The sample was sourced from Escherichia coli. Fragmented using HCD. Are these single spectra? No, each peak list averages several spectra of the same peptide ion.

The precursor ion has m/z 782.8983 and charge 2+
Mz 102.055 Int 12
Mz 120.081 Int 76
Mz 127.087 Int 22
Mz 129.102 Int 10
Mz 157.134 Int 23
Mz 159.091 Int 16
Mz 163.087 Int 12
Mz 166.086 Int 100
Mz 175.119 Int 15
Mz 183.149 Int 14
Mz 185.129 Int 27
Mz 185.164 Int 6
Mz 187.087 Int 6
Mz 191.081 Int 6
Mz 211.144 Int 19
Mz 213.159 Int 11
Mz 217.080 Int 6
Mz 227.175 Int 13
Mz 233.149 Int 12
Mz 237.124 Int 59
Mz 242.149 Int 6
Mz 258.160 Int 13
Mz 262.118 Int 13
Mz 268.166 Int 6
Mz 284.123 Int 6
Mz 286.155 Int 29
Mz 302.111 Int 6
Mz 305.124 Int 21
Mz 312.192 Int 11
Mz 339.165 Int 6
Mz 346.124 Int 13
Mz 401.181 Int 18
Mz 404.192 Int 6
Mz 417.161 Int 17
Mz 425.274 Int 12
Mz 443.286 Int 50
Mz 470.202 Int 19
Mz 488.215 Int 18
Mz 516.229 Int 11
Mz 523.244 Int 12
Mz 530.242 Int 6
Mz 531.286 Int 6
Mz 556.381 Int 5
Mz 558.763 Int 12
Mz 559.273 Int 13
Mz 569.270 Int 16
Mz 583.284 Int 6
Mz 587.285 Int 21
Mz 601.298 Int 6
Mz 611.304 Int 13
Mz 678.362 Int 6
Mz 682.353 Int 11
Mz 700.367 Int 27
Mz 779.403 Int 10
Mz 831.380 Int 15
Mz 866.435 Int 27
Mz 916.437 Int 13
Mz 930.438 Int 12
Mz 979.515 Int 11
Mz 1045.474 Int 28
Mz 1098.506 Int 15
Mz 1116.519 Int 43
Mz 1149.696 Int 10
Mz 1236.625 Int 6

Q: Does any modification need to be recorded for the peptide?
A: No, nothing to report.

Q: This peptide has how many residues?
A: 14 residues.

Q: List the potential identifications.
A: VWDSVLSEEAVLAF - 99%

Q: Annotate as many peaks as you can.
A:
166.086,y1
120.081,F immonium
237.124,y2
1116.519,b10
286.155,b2
1045.474,b9
700.367,b6
185.129,internal LA
157.134,internal LA-CO
587.285,b5
470.202,b4-H2O
401.181,b3
488.215,b4
417.161,internal SEEA
569.270,b5-H2O
159.091,W immonium
1098.506,b10-H2O
258.160,a2
916.437,b8
346.124,internal SEE
102.055,E immonium
213.159,internal VL
682.353,b6-H2O
185.164,internal VL-CO
217.080,internal SE
302.111,internal WD

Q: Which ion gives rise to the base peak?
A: m/z 166.086 = y1; the last residue (F), charge 1+.

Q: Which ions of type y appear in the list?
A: y1 and y2.

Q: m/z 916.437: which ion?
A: mz=916.437; ion=b8; description=the first 8 residues (VWDSVLSE), charge 1+